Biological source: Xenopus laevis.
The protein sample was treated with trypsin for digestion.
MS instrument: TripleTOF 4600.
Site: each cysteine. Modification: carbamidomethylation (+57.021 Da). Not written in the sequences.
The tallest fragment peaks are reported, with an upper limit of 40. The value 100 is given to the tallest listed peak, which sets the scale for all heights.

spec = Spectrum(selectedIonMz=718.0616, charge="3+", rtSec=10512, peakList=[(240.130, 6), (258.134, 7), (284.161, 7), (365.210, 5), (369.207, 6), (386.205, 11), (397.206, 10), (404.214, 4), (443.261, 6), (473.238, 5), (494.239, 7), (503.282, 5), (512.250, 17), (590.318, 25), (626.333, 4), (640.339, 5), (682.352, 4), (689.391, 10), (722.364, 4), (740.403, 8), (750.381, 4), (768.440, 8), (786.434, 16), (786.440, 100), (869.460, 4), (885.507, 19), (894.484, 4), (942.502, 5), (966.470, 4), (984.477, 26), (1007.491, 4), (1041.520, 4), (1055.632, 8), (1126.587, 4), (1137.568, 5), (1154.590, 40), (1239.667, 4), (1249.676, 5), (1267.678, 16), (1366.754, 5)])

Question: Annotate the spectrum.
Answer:
404.21 → y3 +EQK
503.28 → y4 +V
590.32 → y5 +S
689.39 → y6 +V
786.43 → y7 +P
885.51 → y8 +V
443.26 → y8 2+
1055.63 → y10 +GI
473.24 → b4
740.40 → b7 +PGL
869.46 → b8 +E
984.48 → b9 +D
1154.59 → b11 +LG
1267.68 → b12 +I
1366.75 → b13 +V
386.21 → y3-H2O
768.44 → y7-H2O
966.47 → b9-H2O
1249.68 → b12-H2O
1126.59 → a11
1239.67 → a12
284.16 → internal PVS
640.34 → internal PVSVEQ

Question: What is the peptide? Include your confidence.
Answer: FPDLPGLEDLGIVPVSVEQK
Estimated confidence: 99%

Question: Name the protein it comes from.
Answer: NADH dehydrogenase [ubiquinone] 1 alpha subcomplex subunit 9, mitochondrial (MGC64316, Q7ZXA7), residues 332 to 351; the same sequence is also encoded elsewhere (other genes: 1).